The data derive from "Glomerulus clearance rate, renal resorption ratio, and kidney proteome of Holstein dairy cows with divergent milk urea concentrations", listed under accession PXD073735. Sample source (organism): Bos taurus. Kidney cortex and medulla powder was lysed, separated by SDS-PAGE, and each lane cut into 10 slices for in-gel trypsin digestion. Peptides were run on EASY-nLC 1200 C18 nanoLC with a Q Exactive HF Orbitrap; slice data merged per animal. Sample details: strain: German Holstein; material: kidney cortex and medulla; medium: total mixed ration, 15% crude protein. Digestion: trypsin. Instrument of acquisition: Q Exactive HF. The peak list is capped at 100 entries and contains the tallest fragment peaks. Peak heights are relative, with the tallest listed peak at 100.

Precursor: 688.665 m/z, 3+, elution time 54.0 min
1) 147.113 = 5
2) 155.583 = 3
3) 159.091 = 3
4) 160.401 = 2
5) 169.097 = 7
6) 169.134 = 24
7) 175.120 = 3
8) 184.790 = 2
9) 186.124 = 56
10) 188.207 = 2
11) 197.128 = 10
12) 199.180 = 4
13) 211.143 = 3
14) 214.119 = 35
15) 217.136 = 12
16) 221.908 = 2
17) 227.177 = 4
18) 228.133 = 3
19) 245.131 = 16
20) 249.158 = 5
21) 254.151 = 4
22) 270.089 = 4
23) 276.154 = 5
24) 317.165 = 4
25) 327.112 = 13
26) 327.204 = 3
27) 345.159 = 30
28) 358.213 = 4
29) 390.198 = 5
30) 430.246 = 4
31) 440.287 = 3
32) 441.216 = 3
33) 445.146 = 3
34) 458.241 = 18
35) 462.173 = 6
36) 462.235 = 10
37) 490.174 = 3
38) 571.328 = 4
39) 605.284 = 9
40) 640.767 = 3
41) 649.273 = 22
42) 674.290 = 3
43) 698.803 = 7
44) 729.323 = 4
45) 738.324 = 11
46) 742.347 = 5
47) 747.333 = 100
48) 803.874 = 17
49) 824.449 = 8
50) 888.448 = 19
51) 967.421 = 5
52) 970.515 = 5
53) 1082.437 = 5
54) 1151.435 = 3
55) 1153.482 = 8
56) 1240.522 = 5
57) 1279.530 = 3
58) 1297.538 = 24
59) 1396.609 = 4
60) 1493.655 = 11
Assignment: NVMLLPVGSADD(-h2o)GAHSQNEK
Confidence in the match: 0.80
Not ruled out: NVMLLPVGSAD(-h2o)DGAHSQNEK, probability 0.05
Source protein: Cytosolic non-specific dipeptidase (CNDP2, Q3ZC84) | Residues: 431-450 | Species: Bos taurus | Neutral mass: 2062.973 Da
Ions assigned for the first candidate: [(747.33, "y15^2"), (186.12, "a2"), (214.12, "b2"), (345.16, "b3"), (169.13, "internal PV-28"), (1297.54, "y13"), (649.27, "y13^2"), (458.24, "b4"), (803.87, "y16^2"), (245.13, "internal ML"), (217.14, "internal ML-28"), (1493.66, "y15"), (738.32, "y15-18^2"), (197.13, "internal PV"), (605.28, "y5"), (1153.48, "y11"), (698.80, "y14^2"), (1240.52, "y12"), (276.15, "y2"), (1082.44, "y10"), (742.35, "y6"), (390.20, "y3"), (967.42, "y9"), (147.11, "y1"), (1396.61, "y14"), (199.18, "internal LL-28"), (317.17, "a3"), (254.15, "internal PVG"), (358.21, "internal MLL"), (227.18, "internal LL"), (430.25, "a4"), (571.33, "b5"), (211.14, "internal LP"), (1279.53, "y13-18"), (640.77, "y13-17^2"), (441.22, "b4-17")]